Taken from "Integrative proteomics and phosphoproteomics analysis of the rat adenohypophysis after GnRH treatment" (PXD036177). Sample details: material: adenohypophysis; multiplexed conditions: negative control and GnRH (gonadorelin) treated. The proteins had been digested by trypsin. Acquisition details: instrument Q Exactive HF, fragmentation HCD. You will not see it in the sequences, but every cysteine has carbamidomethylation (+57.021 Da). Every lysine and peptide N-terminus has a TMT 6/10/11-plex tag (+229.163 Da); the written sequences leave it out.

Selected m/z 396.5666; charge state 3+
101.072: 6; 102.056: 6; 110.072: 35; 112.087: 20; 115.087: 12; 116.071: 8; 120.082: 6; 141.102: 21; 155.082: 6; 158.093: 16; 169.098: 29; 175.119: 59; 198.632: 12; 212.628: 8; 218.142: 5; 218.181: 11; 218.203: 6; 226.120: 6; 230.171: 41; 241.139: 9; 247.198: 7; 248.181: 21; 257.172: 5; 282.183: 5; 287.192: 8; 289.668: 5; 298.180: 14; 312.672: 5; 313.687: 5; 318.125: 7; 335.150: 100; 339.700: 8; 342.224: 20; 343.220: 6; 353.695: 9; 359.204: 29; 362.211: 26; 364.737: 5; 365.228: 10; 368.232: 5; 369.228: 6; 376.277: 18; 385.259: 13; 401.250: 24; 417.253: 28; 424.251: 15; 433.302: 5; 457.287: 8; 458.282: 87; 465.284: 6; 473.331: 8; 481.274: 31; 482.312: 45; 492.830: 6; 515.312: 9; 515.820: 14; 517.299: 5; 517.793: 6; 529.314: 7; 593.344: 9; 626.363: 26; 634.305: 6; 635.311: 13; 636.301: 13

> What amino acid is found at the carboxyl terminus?
R = arginine.

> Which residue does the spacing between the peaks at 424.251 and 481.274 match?
Gap 57.023: glycine (G), residue mass 57.021.

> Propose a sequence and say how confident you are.
GHGPQPPLR
Match probability: 99%

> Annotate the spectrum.
175.119 [y1 +R] | 385.259 [y3 +PL] | 482.312 [y4 +P] | 287.192 [b1 +G] | 424.251 [b2 +H] | 212.628 [b2^2+] | 481.274 [b3 +G] | 241.139 [b3^2+] | 289.668 [b4^2+ +P] | 353.695 [b5^2+ +Q] | 158.093 [y1-NH3] | 368.232 [y3-NH3] | 465.284 [y4-NH3] | 593.344 [y5-NH3] | 101.072 [immonium Q] | 110.072 [immonium H] | 112.087 [immonium R-NH3] | 230.171 [tag ion]

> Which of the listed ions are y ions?
y1, y3 and y4.